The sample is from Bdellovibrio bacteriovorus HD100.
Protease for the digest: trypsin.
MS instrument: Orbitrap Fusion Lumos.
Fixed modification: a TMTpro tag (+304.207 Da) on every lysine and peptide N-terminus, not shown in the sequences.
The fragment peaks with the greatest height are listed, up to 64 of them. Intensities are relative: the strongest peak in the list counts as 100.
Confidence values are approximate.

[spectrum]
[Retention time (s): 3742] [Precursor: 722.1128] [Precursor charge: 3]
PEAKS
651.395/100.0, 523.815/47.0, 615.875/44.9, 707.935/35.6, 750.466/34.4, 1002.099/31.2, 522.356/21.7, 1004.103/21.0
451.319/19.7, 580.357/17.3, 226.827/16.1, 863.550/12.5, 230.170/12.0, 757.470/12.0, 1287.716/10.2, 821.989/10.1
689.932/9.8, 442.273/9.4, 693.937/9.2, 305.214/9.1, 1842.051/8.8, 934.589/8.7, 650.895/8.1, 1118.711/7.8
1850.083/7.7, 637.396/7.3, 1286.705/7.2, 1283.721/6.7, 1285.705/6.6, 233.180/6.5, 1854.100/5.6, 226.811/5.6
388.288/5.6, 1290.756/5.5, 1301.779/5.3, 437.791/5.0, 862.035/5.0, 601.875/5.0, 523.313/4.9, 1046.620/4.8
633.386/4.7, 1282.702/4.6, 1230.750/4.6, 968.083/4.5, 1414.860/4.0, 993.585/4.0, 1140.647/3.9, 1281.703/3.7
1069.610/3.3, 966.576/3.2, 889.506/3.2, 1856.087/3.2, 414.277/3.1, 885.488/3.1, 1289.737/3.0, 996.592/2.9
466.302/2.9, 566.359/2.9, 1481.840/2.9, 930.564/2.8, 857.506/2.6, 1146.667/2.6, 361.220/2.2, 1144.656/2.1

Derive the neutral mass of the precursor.
Mass (neutral) 2163.317 Da, computed as (m/z − 1.00728) × 3.

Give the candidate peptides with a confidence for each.
HKGDLAAIVEAK
Chance of being right: 0.99

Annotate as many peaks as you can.
305.214 -> whole tag; 414.277 -> a1; 437.791 -> b2(2+); 442.273 -> b1; 451.319 -> y1; 466.302 -> b3(2+); 522.356 -> y2; 523.815 -> b4(2+); 580.357 -> b5(2+); 615.875 -> b6(2+); 633.386 -> y3-H2O; 651.395 -> y3; 707.935 -> b8(2+); 750.466 -> y4; 757.470 -> b9(2+); 821.989 -> b10(2+); 857.506 -> b11(2+); 862.035 -> y11(2+); 863.550 -> y5; 934.589 -> y6; 1046.620 -> b4; 1118.711 -> y8; 1230.750 -> b6; 1290.756 -> y10; 1301.779 -> b7; 1414.860 -> b8

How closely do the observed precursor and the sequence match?
Taking 722.1139 as the calculated m/z, the error equals -1.5 ppm.

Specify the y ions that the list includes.
y1, y2, y3, y4, y5, y6, y8, y10 and y11.

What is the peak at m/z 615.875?
The peak at m/z 615.875 is assigned to b6(2+), which represents the first 6 residues (HKGDLA), charge 2+.